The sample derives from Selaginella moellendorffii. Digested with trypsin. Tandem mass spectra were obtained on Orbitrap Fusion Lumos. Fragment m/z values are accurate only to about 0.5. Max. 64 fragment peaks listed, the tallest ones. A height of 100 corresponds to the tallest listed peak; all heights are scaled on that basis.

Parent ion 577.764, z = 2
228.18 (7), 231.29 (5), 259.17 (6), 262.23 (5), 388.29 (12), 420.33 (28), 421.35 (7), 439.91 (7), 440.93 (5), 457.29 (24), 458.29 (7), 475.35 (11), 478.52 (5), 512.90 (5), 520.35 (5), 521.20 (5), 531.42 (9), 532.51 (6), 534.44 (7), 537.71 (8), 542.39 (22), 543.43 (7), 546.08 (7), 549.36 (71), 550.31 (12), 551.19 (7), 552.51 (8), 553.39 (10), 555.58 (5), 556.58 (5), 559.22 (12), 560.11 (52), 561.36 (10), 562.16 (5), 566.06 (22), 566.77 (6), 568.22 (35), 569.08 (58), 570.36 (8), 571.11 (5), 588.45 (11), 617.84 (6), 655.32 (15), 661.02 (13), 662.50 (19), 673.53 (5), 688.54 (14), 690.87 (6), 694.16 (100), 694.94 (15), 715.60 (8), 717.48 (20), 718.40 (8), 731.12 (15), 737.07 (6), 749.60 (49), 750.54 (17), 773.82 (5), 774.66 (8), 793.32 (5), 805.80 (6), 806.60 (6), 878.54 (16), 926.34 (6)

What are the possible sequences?
1) EFESIEGTDK [high, 99%]

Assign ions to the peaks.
{"262.23": "y2", "420.33": "y4", "549.36": "y5", "662.50": "y6", "749.60": "y7", "878.54": "y8", "439.91": "y8(2+)", "259.17": "b2-18", "388.29": "b3-18", "475.35": "b4-18", "588.45": "b5-18", "717.48": "b6-18", "569.08": "prec-18(2+)", "421.35": "y4 iso1", "550.31": "y5 iso1", "718.40": "b6-18 iso1", "750.54": "y7 iso1"}

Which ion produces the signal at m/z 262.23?
You are looking at y2 at m/z 262.23, which corresponds to the last 2 residues (DK), charge 1+.